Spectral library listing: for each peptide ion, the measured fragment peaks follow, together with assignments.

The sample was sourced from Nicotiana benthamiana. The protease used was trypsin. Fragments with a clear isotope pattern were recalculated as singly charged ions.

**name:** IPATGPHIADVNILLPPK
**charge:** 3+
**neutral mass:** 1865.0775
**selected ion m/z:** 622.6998
110.0712: 7 (immonium H)
120.0807: 18
129.1022: 6 (y1-H2O)
130.0862: 3 (y1-NH3)
136.0757: 10
141.1022: 7 (int PA-CO)
145.0971: 6 (int AT-CO)
147.1127: 8 (y1)
169.0971: 8 (int PA)
173.0920: 5 (int AT)
175.1188: 3
183.1491: 8 (a2)
187.1440: 3
199.1803: 3
200.1394: 3
201.1233: 3
211.1440: 8 (b2)
221.1284: 6
233.1648: 4
244.1655: 14 (y2)
249.1236: 4
323.2075: 3 (y3-H2O)
341.2183: 100 (y3)
454.3022: 9 (y4)
533.2831: 4
561.2778: 26 (int PATGPH)
567.3862: 7 (y5)
631.3039: 3
646.3669: 7 (a7)
674.3624: 22 (b7)
680.4709: 4 (y6)
744.3904: 3
794.5168: 6 (y7)
799.4167: 3
810.4045: 3
860.4269: 17
931.4974: 3
959.4943: 7
973.5089: 4 (b10)
985.5320: 3
996.4760: 3
1008.6110: 7 (y9)
1039.5941: 7
1071.5897: 6
1073.5358: 45
1079.6451: 17 (y10)
1089.5656: 4
1158.6263: 6 (a12)
1186.6212: 48 (b12)
1192.7316: 3 (y11)
1243.7137: 16
1244.6028: 7
1244.6982: 3
1271.7098: 3 (a13)
1299.7048: 21 (b13)
1315.7365: 8
1412.7887: 22 (b14)
1483.8661: 5 (y14)
1584.9114: 21 (y15)
1637.9364: 3 (y16-H2O)
1655.9471: 31 (y16)
1734.9827: 4 (y17-H2O)
1735.9829: 10 (y17-NH3)
1753.0022: 95 (y17)
Match confidence: confident

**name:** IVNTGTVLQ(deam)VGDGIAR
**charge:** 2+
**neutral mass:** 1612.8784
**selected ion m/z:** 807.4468
120.0806: 7
129.1021: 9
136.0757: 13
147.1126: 9
159.0918: 6
175.1187: 20 (y1)
185.1647: 41 (a2)
188.1026: 7 (int NT-CO)
201.1234: 6 (int TV)
213.1596: 39 (b2)
216.0978: 15 (int NT)
272.1722: 16
287.0983: 6
317.2177: 6
322.1874: 11
327.2027: 13 (b3)
328.0956: 8
346.1067: 16
356.1573: 8
385.2559: 6
399.2236: 6 (int LQ(deam)VG)
416.2610: 21 (y4)
418.2661: 9
431.1950: 6
455.2251: 7
459.1884: 6
548.2712: 7
568.3082: 9 (b6-H2O)
569.2950: 7 (b6-NH3)
586.3318: 19
588.3100: 40 (y6)
668.3626: 6 (b7-NH3)
682.3674: 6
687.3779: 35 (y7)
790.3781: 9
801.3745: 9
816.4202: 39 (y8)
905.4547: 8
928.5001: 10
929.5051: 89 (y9)
954.4345: 8
987.4763: 8
992.4844: 23
1027.4874: 6
1028.5754: 44 (y10)
1043.5623: 21
1067.5199: 6
1075.5508: 7
1116.5114: 8
1129.6222: 27 (y11)
1139.5597: 17
1168.6305: 6 (y12-H2O)
1186.6425: 53 (y12)
1214.5895: 13
1252.6382: 6
1287.6912: 30 (y13)
1365.7140: 6
1373.6584: 9
1383.7184: 26 (y14-H2O)
1401.7336: 39 (y14)
1532.7537: 17
1596.7472: 17
1614.8214: 100
2208.1353: 8
Match confidence: confident